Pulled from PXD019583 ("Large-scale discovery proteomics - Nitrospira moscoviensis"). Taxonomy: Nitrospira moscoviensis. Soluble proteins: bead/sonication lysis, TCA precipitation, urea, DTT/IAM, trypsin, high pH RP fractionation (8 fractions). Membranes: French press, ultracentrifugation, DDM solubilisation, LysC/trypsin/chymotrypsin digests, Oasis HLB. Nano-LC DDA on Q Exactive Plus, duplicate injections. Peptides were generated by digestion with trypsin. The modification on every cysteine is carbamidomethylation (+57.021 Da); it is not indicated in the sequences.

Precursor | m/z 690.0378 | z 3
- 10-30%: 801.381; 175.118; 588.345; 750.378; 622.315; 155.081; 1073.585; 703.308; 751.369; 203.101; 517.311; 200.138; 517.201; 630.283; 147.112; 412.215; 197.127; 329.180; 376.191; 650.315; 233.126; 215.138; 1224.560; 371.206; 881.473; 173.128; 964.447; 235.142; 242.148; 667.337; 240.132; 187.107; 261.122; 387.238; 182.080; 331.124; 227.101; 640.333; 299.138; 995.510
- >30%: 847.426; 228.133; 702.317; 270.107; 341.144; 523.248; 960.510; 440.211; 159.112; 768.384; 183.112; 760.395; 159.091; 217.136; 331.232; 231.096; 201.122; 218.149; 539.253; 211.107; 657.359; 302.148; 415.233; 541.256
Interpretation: LNPGDAVTVQLLSGDAWLAK [99%]
Calculated monoisotopic mass: 2067.1001 Da; Precursor error: -4.1 ppm; Backbone bonds with an ion: 12 of 19; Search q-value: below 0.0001; Organism: Nitrospira moscoviensis; Precursor neutral mass: 2067.092 Da
Fragment ions:
147.11: y1
218.15: y2
331.23: y3
517.31: y4
588.35: y5
760.40: y7
847.43: y8
960.51: y9
1073.59: y10
228.13: b2
667.34: b7
768.38: b8
995.51: b10
201.12: y2-NH3
211.11: b2-NH3
650.32: b7-NH3
750.38: b8-H2O
200.14: a2
270.11: internal PGD
329.18: internal TVQ
331.12: internal SGDA
341.14: internal PGDA
371.21: internal AWL
440.21: internal PGDAV
541.26: internal PGDAVT
159.09: immonium W